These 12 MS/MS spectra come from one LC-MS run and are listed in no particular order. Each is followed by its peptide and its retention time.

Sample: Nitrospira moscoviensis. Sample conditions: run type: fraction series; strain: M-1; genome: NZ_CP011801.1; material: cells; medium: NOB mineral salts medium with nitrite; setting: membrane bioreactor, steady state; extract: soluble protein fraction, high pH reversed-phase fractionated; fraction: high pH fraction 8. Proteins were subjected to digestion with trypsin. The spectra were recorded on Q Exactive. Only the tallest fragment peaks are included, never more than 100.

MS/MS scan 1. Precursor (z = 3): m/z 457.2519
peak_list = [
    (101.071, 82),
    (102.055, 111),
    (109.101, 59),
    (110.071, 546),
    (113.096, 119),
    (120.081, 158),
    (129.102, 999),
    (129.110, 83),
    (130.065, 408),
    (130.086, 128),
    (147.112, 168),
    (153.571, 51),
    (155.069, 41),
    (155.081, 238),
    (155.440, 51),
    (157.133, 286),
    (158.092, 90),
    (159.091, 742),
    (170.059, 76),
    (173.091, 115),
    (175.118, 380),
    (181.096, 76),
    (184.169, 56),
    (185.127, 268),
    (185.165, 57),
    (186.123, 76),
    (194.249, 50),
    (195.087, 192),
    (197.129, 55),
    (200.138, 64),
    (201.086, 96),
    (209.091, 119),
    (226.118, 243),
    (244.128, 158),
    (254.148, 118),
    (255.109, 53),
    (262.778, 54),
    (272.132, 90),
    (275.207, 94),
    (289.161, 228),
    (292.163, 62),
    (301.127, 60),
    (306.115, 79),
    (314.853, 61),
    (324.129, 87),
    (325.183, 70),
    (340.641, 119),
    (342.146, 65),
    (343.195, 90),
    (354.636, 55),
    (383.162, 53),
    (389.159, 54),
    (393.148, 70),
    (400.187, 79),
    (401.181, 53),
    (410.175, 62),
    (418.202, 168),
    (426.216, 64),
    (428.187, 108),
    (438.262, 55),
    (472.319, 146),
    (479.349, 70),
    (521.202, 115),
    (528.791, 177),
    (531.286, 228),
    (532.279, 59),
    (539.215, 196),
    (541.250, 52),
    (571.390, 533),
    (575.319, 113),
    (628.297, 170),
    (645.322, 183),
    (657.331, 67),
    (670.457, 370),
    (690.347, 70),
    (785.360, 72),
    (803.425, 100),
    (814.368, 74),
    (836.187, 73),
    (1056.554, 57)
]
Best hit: IAEPGVIDHYKK (0.99)
Annotation: y1 at 147.112, y2 at 275.207, y3 at 438.262, y4 at 575.319, y5 at 690.347, y6 at 803.425, y9 at 1056.554, y9^2 at 528.791, b2 at 185.127, y1-H2O at 129.102, y1-NH3 at 130.086, a2 at 157.133, Imm-E at 102.055, Imm-H at 110.071
Probable co-eluting peptide: HGESQWNLENR (3+), giving y1 at 175.118, b2 at 195.087, y2 at 289.161, b3 at 324.129, y3 at 418.202, y4 at 531.286, b5 at 539.215, y5 at 645.322
RT: 27.2 min

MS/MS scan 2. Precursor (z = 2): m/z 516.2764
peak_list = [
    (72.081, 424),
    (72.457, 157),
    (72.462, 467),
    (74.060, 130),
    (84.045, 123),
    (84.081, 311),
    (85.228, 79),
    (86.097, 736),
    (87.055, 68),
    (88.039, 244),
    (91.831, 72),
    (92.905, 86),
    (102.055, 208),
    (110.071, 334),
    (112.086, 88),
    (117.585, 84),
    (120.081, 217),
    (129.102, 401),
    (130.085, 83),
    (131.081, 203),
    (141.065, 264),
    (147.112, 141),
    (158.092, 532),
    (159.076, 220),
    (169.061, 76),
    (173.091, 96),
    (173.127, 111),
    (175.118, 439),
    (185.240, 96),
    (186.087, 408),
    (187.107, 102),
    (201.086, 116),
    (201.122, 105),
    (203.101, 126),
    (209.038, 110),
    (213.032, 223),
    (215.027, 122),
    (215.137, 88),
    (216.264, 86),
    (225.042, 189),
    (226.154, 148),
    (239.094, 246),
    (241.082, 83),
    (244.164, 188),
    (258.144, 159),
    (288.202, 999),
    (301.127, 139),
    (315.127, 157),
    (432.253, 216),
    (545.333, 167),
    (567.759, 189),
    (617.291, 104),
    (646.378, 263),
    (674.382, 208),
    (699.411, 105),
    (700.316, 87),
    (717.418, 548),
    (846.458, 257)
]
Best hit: NAEATLASVR (0.99)
Annotation: y1 at 175.118, y4 at 432.253, y5 at 545.333, y6 at 646.378, y7 at 717.418, y8 at 846.458, b2 at 186.087, b3 at 315.127, y7-H2O at 699.411, b2-NH3 at 169.061, a1 at 87.055, a2 at 158.092, int(ASV) at 258.144, Imm-V at 72.081, Imm-T at 74.060, Imm-E-H2O at 84.045, Imm-L/I at 86.097, Imm-E at 102.055, Imm-R-NH3 at 112.086
RT: 31.2 min

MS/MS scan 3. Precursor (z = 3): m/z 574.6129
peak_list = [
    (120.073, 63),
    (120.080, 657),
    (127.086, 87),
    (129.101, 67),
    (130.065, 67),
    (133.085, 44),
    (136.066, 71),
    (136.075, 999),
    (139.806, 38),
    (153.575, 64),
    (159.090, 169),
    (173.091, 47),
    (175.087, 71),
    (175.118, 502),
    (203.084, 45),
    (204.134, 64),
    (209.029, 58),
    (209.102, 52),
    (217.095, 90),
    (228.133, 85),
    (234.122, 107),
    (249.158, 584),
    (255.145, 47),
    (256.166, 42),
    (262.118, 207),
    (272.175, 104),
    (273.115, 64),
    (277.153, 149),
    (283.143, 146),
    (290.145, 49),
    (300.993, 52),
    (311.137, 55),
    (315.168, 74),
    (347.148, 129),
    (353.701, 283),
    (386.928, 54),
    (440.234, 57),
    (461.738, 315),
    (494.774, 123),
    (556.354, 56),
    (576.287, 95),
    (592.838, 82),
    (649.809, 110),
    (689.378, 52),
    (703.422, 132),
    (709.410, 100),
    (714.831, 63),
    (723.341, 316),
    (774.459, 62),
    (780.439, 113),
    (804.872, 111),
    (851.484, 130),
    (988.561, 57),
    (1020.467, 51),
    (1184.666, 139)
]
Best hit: IYFNFDTDIFRDR (0.99)
Annotation: y1 at 175.118, y2 at 290.145, y5^2 at 353.701, y7^2 at 461.738, y10^2 at 649.809, y11^2 at 723.341, y12^2 at 804.872, b2 at 277.153, y2-NH3 at 273.115, y4-NH3 at 576.287, y8-NH3 at 1020.467, y11-NH3^2 at 714.831, a2 at 249.158, int(FN-CO) at 234.122, int(FN) at 262.118, int(YF-CO) at 283.143, int(YF) at 311.137, Imm-F at 120.080, Imm-Y at 136.075
Probable co-eluting peptide: WLAALFSGAVVPVHAAGLVAGHR (4+), giving y4 at 440.234, y7 at 709.410, y8 at 780.439, y9 at 851.484, y12 at 1184.666
RT: 88.3 min

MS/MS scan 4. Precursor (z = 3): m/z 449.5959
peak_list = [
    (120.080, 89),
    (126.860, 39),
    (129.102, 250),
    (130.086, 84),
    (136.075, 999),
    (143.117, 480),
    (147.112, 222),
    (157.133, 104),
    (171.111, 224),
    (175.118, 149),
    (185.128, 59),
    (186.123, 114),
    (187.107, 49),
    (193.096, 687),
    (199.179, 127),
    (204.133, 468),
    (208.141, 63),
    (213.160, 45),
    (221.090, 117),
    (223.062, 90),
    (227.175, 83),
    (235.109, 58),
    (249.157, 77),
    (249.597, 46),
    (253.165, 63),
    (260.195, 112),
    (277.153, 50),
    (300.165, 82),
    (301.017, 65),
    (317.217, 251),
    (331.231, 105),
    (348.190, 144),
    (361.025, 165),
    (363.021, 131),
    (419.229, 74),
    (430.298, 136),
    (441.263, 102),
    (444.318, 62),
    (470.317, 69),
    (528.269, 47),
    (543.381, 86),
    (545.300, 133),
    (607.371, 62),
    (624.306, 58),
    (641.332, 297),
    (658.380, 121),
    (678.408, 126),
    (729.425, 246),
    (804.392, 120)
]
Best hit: LRQQDYLLLGK (0.99)
Annotation: y1 at 147.112, y2 at 204.133, y3 at 317.217, y4 at 430.298, y5 at 543.381, b5 at 641.332, b6 at 804.392, y1-H2O at 129.102, y1-NH3 at 130.086, y2-H2O at 186.123, y2-NH3 at 187.107, b2-NH3 at 253.165, b5-NH3 at 624.306, Imm-Y at 136.075
RT: 47.1 min

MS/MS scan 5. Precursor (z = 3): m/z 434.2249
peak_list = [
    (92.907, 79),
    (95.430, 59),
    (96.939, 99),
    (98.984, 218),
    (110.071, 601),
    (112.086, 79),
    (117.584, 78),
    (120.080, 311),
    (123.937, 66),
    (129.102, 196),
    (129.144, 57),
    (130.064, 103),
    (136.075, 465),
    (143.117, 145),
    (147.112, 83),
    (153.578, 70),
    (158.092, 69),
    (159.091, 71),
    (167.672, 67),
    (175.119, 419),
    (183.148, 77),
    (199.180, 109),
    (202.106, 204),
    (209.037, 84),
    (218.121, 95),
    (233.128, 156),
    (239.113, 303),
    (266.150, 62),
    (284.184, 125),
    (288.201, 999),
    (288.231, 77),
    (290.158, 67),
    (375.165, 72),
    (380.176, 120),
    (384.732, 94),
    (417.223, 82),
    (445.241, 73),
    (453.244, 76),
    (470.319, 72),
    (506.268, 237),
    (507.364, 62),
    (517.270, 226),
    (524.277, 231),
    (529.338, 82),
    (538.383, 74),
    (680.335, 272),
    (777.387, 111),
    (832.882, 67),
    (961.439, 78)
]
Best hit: HTLTAPYNDIR (0.99)
Annotation: y1 at 175.119, y2 at 288.201, y4 at 517.270, y5 at 680.335, y6 at 777.387, b2 at 239.113, b4 at 453.244, b5 at 524.277, y1-NH3 at 158.092, b4-H2O^2 at 218.121, b5-H2O at 506.268, int(PYN) at 375.165, Imm-H at 110.071, Imm-R-NH3 at 112.086, Imm-Y at 136.075
RT: 32.7 min

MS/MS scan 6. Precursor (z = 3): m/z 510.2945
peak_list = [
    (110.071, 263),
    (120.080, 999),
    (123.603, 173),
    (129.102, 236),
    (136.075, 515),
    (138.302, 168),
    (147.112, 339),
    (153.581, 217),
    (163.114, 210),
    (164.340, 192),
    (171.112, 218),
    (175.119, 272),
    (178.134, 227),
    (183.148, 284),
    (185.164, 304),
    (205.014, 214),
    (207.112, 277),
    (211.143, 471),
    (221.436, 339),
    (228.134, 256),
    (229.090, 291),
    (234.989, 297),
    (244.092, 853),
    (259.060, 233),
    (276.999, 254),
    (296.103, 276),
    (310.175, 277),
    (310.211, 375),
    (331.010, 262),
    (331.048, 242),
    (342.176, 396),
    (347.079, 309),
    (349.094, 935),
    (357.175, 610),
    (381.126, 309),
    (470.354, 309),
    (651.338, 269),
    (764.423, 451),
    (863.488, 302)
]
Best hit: NEIPLVVLNNLYK (0.99)
Annotation: y1 at 147.112, y2 at 310.175, y5 at 651.338, y6 at 764.423, y7 at 863.488, b2 at 244.092, b3 at 357.175, y1-H2O at 129.102, int(PLV) at 310.211, int(LNN) at 342.176, Imm-Y at 136.075
RT: 87.7 min

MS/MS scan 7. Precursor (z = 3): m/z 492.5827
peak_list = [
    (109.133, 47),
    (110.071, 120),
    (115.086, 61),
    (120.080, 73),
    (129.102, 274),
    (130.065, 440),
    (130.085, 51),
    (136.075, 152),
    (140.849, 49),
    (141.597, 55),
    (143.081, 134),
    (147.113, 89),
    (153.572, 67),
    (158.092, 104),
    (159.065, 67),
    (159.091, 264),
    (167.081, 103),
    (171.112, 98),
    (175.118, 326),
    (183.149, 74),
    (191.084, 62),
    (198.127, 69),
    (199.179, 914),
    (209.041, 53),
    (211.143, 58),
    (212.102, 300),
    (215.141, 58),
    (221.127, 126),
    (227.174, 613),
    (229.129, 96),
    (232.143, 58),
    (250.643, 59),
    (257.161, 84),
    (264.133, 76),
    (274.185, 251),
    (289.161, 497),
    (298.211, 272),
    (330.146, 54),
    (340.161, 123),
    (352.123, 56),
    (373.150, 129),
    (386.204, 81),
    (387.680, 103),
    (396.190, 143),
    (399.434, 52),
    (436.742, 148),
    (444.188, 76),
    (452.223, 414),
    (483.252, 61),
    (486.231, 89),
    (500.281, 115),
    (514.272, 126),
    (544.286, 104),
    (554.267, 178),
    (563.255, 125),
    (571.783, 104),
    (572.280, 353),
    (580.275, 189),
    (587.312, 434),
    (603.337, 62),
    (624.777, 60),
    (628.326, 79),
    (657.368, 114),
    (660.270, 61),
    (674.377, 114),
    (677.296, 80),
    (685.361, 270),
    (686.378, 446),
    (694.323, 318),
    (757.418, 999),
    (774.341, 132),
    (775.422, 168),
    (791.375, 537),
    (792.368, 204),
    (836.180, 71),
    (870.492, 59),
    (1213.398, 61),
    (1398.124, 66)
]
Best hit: KAGEWIPNQYGGR (0.99)
Annotation: y1 at 175.118, y2 at 232.143, y3 at 289.161, y4 at 452.223, y5 at 580.275, y6 at 694.323, y7 at 791.375, y7^2 at 396.190, b3 at 257.161, b4 at 386.204, b5 at 572.280, b6 at 685.361, y1-NH3 at 158.092, y5-NH3 at 563.255, y6-NH3 at 677.296, y7-NH3 at 774.341, y7-NH3^2 at 387.680, b3-H2O^2 at 120.080, b5-H2O at 554.267, a5 at 544.286, a6 at 657.368, int(PNQ) at 340.161, int(GEW) at 373.150, int(AGEW) at 444.188, int(GEWI) at 486.231, Imm-Y at 136.075, Imm-W at 159.091
Probable co-eluting peptide: LLAVSPEVR (2+), giving b2 at 227.174, y2 at 274.185, b3 at 298.211, y4 at 500.281, y5 at 587.312, y6 at 686.378, y7 at 757.418
RT: 38.7 min

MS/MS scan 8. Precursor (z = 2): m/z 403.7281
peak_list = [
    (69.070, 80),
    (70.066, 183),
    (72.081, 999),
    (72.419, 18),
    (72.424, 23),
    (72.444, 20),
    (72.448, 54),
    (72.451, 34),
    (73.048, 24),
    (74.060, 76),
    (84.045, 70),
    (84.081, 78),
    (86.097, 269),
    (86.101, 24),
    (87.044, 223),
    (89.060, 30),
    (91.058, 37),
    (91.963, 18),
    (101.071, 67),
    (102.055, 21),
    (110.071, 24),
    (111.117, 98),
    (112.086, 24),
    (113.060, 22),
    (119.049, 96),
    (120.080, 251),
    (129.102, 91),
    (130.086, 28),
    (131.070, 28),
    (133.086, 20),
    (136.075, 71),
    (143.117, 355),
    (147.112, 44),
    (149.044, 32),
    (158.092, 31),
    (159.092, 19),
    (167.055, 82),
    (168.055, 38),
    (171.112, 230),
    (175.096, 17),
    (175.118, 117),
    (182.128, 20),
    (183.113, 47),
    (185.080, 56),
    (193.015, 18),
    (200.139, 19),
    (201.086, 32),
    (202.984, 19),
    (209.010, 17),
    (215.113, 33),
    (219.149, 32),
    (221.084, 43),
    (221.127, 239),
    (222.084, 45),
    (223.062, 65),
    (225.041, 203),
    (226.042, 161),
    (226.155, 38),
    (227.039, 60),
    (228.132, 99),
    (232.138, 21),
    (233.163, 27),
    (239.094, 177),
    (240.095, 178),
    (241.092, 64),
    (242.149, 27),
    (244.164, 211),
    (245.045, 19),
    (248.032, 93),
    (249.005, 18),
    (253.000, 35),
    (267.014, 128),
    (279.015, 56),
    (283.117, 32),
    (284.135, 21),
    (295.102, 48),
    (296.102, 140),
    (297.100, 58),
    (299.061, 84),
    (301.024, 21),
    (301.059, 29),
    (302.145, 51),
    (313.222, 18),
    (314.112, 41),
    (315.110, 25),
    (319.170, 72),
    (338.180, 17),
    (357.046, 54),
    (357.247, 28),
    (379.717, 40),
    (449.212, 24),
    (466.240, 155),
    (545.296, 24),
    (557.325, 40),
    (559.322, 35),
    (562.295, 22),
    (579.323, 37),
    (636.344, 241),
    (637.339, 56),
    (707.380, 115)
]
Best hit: VAGLFSGR (0.99)
Annotation: y1 at 175.118, y2 at 232.138, y3 at 319.170, y4 at 466.240, y5 at 579.323, y6 at 636.344, y7 at 707.380, b2 at 171.112, b3 at 228.132, y1-NH3 at 158.092, y2-NH3 at 215.113, y3-NH3 at 302.145, y4-NH3 at 449.212, y5-NH3 at 562.295, a2 at 143.117, a3 at 200.139, int(AGL) at 242.149, Imm-V at 72.081, Imm-L/I at 86.097, Imm-R-NH3 at 112.086, Imm-F at 120.080
RT: 33.2 min

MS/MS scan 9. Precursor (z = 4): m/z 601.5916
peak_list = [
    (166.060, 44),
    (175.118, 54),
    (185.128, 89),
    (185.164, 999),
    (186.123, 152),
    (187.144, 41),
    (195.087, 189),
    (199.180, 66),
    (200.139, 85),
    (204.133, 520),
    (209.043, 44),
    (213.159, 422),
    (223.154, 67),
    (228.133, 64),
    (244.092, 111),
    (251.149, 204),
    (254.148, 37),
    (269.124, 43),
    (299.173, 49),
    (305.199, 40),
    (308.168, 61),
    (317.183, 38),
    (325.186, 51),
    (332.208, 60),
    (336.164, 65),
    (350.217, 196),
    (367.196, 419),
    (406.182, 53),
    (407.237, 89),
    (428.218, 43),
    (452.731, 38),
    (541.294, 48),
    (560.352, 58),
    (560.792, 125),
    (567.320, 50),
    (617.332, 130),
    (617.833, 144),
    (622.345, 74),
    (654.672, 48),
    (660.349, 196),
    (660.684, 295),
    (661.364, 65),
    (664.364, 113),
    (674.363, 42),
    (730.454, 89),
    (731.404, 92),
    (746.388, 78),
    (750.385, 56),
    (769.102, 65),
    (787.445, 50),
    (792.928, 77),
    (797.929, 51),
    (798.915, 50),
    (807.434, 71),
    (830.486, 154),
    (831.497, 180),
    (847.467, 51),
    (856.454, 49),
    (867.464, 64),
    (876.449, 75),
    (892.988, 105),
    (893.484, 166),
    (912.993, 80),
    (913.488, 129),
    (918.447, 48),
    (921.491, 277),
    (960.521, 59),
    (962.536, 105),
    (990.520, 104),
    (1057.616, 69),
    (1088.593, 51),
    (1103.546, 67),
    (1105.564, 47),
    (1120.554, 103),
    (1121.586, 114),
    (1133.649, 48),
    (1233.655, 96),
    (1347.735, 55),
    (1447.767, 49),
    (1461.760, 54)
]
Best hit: VLVLHGPNLNLLGNREPSIYGK (0.99)
Annotation: y2 at 204.133, y3 at 367.196, y5 at 567.320, y6 at 664.364, y10 at 1120.554, y10^2 at 560.792, y11 at 1233.655, y11^2 at 617.332, y14^2 at 787.445, y16^2 at 892.988, y17^2 at 921.491, y18^3 at 660.349, b2 at 213.159, b8 at 830.486, b10 at 1057.616, b18^2 at 962.536, y2-H2O at 186.123, y10-NH3 at 1103.546, y17-NH3^2 at 912.993, b8-NH3^2 at 407.237, a2 at 185.164, int(HG) at 195.087, int(NL-CO) at 200.139, int(LH-CO) at 223.154, int(NL) at 228.133, int(LH) at 251.149, int(GPN) at 269.124, int(LHG) at 308.168, int(PNL) at 325.186, int(VLH) at 350.217, int(HGPN) at 406.182, y11^2 iso1 at 617.833, y18^3 iso1 at 660.684, y16^2 iso1 at 893.484, y17-NH3^2 iso1 at 913.488
RT: 73.2 min

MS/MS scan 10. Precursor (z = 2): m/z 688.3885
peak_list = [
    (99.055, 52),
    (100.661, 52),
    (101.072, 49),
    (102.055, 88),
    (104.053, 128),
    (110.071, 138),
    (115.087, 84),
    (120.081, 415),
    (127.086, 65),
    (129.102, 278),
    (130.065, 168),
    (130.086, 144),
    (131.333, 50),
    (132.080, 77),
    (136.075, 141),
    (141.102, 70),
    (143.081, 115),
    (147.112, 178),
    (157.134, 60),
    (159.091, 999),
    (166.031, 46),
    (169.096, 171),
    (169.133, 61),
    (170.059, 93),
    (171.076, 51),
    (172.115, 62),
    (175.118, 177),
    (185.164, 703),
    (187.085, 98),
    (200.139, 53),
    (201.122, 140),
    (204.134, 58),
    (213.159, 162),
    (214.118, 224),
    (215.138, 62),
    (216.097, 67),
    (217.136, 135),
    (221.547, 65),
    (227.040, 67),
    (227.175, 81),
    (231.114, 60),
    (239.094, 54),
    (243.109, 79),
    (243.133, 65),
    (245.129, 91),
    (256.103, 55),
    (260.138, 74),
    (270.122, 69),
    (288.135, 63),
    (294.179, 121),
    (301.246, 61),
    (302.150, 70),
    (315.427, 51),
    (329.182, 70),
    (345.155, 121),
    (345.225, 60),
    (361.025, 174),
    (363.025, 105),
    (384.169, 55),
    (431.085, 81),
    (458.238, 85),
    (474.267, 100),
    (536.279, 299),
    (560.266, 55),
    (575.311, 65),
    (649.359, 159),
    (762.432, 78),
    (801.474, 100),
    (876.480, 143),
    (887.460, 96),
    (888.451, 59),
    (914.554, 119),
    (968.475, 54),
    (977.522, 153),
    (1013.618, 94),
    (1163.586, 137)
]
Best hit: LVWTNLLGNAFK (0.99)
Annotation: y1 at 147.112, y2 at 294.179, y5 at 536.279, y6 at 649.359, y7 at 762.432, y8 at 876.480, y9 at 977.522, b2 at 213.159, y1-H2O at 129.102, y1-NH3 at 130.086, a2 at 185.164, int(GNA) at 243.109, int(TNL) at 329.182, Imm-F at 120.081, Imm-W at 159.091
RT: 96.1 min

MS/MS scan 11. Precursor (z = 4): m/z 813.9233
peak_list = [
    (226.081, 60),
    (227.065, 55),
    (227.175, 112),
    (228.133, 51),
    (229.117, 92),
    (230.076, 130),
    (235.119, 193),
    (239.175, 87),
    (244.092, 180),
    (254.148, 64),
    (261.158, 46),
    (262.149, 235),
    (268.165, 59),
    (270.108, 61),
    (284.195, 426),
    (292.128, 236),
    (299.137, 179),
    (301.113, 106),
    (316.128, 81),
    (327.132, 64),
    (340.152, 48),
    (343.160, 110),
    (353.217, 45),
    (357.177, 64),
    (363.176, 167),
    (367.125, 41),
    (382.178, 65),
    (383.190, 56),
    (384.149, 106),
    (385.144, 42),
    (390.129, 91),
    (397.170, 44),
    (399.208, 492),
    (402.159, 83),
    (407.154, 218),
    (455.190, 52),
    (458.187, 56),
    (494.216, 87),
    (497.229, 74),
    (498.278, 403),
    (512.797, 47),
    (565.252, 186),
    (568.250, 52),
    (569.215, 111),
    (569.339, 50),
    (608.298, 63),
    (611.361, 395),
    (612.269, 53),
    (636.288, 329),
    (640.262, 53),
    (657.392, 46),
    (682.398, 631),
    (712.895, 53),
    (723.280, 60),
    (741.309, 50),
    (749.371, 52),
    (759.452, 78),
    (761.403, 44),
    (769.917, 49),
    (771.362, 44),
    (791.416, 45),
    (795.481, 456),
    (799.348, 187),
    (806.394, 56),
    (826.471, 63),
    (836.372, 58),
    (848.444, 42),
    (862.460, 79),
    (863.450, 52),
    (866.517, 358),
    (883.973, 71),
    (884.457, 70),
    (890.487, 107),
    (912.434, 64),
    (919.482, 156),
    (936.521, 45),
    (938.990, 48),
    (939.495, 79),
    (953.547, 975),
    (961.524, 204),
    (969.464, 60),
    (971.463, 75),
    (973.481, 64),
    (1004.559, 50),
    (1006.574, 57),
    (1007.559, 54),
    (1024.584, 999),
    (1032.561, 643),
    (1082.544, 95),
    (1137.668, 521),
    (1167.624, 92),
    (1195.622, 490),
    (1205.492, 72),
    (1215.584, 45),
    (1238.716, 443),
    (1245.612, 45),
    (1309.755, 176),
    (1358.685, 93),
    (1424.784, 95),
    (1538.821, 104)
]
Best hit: GLLLPHQMAAYYQDLNDATLASALALVHSR (0.99)
Annotation: y2 at 262.149, y3 at 399.208, y4 at 498.278, y5 at 611.361, y6 at 682.398, y7 at 795.481, y8 at 866.517, y9 at 953.547, y10 at 1024.584, y10^2 at 512.797, y11 at 1137.668, y11^2 at 569.339, y12 at 1238.716, y13 at 1309.755, y14 at 1424.784, y14^2 at 712.895, y15 at 1538.821, y15^2 at 769.917, y17^2 at 883.973, b3 at 284.195, b7 at 759.452, b8 at 890.487, b9 at 961.524, b10 at 1032.561, b11 at 1195.622, b12 at 1358.685, y3-NH3 at 382.178, y9-NH3 at 936.521, y10-H2O at 1006.574, y10-NH3 at 1007.559, y15-NH3^2 at 761.403, y18-H2O^2 at 938.990, y18-NH3^2 at 939.495, a11 at 1167.624, int(LL) at 227.175, int(LN) at 228.133, int(DL) at 229.117, int(ND) at 230.076, int(PH) at 235.119, int(QD) at 244.092, int(YQ) at 292.128, int(YY-CO) at 299.137, int(NDA) at 301.113, int(YY) at 327.132, int(DLN) at 343.160, int(QDL) at 357.177, int(PHQ) at 363.176, int(NDAT) at 402.159, int(YQD) at 407.154, int(YYQ) at 455.190, int(DLND) at 458.187, int(PHQM) at 494.216, int(PHQMA) at 565.252, int(PHQMAA) at 636.288
RT: 102.5 min

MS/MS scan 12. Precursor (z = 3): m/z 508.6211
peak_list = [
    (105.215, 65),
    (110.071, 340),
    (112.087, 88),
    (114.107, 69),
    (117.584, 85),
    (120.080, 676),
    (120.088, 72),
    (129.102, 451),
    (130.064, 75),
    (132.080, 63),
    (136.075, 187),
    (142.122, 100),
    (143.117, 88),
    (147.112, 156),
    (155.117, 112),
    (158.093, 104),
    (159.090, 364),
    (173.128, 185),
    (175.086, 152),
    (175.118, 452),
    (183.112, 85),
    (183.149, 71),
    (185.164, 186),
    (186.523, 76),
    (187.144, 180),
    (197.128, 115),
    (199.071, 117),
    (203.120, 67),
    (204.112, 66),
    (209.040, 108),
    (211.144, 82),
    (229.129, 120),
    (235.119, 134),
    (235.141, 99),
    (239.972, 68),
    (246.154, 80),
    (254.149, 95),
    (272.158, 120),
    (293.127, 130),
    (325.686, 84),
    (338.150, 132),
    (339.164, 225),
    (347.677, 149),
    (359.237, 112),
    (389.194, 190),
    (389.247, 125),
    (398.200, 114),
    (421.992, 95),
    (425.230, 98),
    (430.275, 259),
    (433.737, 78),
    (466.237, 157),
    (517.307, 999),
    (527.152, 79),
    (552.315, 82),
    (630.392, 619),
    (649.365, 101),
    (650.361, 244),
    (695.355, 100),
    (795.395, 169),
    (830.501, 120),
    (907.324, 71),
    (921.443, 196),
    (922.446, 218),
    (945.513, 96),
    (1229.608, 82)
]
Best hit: KAEHLDTVLSALAR (0.99)
Annotation: y1 at 175.118, y2 at 246.154, y3 at 359.237, y4 at 430.275, y5 at 517.307, y6 at 630.392, y8 at 830.501, b4 at 466.237, b6^2 at 347.677, b7 at 795.395, b7^2 at 398.200, y1-NH3 at 158.093, y2-NH3 at 229.129, b2-NH3 at 183.112, b6-NH3^2 at 339.164, b7-H2O^2 at 389.194, int(LSA-H2O) at 254.149, int(LSA) at 272.158, Imm-H at 110.071, Imm-R-NH3 at 112.087
RT: 51.8 min